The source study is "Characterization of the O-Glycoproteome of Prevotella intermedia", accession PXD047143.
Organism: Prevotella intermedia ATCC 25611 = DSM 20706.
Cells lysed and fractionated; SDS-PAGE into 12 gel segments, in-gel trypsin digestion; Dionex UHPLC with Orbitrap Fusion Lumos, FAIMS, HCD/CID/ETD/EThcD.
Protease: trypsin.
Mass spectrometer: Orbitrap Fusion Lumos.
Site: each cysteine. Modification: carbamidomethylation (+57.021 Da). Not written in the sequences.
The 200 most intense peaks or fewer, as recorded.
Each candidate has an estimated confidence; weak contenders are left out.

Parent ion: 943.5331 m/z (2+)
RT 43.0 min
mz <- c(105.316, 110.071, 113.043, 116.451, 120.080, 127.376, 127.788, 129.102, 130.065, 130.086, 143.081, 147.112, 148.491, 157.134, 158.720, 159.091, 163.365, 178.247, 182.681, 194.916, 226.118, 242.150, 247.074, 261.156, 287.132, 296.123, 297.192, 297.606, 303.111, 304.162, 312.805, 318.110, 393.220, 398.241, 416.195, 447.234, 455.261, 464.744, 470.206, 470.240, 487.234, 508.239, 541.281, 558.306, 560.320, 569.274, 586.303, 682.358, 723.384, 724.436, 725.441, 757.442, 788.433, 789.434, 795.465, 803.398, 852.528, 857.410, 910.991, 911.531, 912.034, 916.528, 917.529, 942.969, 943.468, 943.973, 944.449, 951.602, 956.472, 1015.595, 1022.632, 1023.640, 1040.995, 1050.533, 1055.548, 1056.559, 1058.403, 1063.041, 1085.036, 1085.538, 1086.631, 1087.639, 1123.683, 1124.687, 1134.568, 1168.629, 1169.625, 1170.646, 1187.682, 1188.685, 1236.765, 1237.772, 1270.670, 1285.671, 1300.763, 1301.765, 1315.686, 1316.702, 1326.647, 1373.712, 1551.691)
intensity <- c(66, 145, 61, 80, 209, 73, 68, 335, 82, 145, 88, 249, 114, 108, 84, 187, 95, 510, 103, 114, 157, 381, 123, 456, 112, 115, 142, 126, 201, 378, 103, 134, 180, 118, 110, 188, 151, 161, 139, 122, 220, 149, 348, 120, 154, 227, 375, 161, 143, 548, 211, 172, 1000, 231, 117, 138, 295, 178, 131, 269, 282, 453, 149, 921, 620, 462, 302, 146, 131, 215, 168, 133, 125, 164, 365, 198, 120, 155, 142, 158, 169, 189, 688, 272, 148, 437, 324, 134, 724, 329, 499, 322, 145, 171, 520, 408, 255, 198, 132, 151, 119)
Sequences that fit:
- ALGMNVLTAVKPGQLM[Oxidation]VK | 0.99
Mods: oxidation on M16; Molecular formula: C83H148N22O23S2; Mass error: -0.7 ppm; Share of listed intensity explained: 49%; Backbone bonds with an ion: 11 of 17
Fragment annotation:
129.102  y1-H2O
130.086  y1-NH3
147.112  y1
157.134  a2
242.150  b3
303.111  int. GMN
393.220  y3
416.195  int. LGMN
470.206  b5-NH3
487.234  b5
558.306  a6
569.274  b6-NH3
586.303  b6
682.358  b7-NH3
724.436  y7-CH4SO
725.441  y14-CH4SO++
757.442  y14++
788.433  y7
789.434  y7 isotope
852.528  y8-CH4SO
911.531  prec-CH4SO++
912.034  prec-CH4SO++ isotope
916.528  y8
917.529  y8 isotope
951.602  y9-CH4SO
1015.595  y9
1022.632  y10-CH4SO
1023.640  y10-CH4SO isotope
1086.631  y10
1087.639  y10 isotope
1123.683  y11-CH4SO
1124.687  y11-CH4SO isotope
1170.646  y11-NH3
1187.682  y11
1188.685  y11 isotope
1236.765  y12-CH4SO
1237.772  y12-CH4SO isotope
1300.763  y12
1301.765  y12 isotope